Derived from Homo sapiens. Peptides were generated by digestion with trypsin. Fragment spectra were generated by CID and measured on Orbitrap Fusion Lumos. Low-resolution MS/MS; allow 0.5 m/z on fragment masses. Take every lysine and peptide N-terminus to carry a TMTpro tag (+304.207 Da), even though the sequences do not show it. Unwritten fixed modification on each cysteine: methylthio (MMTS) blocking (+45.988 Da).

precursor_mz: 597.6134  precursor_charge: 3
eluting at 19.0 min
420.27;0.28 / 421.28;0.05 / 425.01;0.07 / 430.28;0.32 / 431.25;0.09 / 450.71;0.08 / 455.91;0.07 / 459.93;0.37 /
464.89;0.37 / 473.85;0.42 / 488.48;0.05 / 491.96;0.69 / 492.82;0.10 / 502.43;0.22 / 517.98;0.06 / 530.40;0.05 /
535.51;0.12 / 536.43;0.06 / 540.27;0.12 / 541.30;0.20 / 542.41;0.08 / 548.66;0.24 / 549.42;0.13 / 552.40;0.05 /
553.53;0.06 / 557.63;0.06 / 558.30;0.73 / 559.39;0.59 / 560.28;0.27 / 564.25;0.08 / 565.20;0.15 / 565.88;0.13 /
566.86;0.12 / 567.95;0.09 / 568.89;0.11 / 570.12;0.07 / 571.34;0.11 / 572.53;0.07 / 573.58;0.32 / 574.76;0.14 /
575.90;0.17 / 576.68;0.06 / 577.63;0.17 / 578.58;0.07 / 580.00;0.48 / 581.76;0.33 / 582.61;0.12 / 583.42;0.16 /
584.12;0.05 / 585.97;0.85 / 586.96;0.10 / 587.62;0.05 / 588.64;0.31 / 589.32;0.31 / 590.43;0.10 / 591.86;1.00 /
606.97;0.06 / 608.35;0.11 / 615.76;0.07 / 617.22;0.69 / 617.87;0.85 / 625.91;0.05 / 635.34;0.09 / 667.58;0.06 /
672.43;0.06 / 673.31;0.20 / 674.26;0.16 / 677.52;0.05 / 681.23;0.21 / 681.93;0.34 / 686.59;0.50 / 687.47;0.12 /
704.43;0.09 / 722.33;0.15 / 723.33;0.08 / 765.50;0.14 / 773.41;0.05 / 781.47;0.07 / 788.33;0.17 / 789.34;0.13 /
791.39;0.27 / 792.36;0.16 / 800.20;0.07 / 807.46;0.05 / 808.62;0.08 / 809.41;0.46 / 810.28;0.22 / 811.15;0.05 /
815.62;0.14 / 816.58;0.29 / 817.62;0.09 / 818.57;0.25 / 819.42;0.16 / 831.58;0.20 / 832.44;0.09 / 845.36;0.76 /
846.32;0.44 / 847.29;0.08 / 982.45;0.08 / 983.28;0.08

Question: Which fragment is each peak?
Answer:
430.28 y4
558.30 y5
673.31 y6
788.33 y7
845.36 y8
982.45 y9
491.96 y9++
535.51 y10++
686.59 y14++
420.27 b1
635.34 b4
722.33 b5
809.41 b6
473.85 b7++
502.43 b8++
617.22 b10++
681.23 b11++
765.50 b13++
540.27 y5-H2O
541.30 y5-NH3
791.39 b6-H2O
591.86 precursor-H2O+++
421.28 b1 isotope
431.25 y4 isotope
542.41 y5-NH3 isotope
723.33 b5 isotope
792.36 b6-H2O isotope
810.28 b6 isotope
846.32 y8 isotope

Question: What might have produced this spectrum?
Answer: DAGSSSHGDDQPASR
Estimated confidence: 99%
Other candidates: nothing close

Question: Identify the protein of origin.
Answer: Katanin-interacting protein (KATNIP, O60303), residues 860 to 874.

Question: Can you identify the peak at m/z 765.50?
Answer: The peak at m/z 765.50 is the ion b13++, which here means the first 13 residues (DAGSSSHGDDQPA), charge 2+.